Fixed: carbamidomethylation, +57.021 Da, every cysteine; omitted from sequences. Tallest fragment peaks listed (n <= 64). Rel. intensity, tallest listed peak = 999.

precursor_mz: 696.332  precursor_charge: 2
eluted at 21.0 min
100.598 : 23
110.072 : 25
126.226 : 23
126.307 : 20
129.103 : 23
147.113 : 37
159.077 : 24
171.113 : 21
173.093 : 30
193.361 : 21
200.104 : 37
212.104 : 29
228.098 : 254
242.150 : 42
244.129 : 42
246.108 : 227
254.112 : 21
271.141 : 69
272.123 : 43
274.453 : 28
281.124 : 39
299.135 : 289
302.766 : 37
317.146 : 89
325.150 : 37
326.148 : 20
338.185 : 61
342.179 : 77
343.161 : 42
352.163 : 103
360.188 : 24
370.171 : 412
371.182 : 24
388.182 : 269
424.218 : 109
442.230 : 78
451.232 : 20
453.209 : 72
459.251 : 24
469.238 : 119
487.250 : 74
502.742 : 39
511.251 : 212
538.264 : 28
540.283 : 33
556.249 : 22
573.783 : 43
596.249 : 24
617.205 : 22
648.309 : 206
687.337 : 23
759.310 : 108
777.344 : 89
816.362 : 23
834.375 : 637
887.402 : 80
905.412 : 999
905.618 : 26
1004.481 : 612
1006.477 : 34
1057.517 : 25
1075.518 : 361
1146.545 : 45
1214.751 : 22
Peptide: SGTAAVAGEHSGGYK - 99%
Chemical formula: C58H90N18O22
Theoretical neutral mass: 1390.6477 Da
Bonds covered: 10 of 14
Species: Drosophila melanogaster
Peptide ends: one end was not made by the enzyme
Order not fixed by the main ion series: S1-T3, G12-Y14
Fragment assignments: immonium H = 110.07 | y1-H2O+ = 129.10 | y1+ = 147.11 | int(GT) = 159.08 | int(AV) = 171.11 | int(TA) = 173.09 | b3-H2O+ = 228.10 | int(AAV) = 242.15 | int(TAA) = 244.13 | b3+ = 246.11 | b4-H2O+ = 299.14 | b4+ = 317.15 | a5+ = 360.19 | b5-H2O+ = 370.17 | b5+ = 388.18 | y4+ = 424.22 | y9++ = 453.21 | b6-H2O+ = 469.24 | b6+ = 487.25 | y10++ = 502.74 | y5+ = 511.25 | y11++ = 538.26 | b7-H2O+ = 540.28 | y12++ = 573.78 | y6+ = 648.31 | y7+ = 777.34 | y8-H2O+ = 816.36 | y8+ = 834.38 | y9-H2O+ = 887.40 | y9+ = 905.41 | y10+ = 1004.48 | y11-H2O+ = 1057.52 | y11+ = 1075.52 | y12+ = 1146.55

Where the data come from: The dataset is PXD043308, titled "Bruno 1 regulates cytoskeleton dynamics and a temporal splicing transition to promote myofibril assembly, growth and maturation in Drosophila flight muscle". The sample analysed here came from Drosophila melanogaster. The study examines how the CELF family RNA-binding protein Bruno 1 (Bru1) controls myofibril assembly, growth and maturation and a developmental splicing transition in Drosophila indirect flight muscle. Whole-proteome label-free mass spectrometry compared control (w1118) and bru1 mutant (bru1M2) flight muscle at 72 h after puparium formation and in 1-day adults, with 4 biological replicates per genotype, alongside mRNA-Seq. The sample: material: flight muscle. Digestion of the proteins employed trypsin. The peptide ions were fragmented by HCD; the mass spectrometer was Q Exactive HF.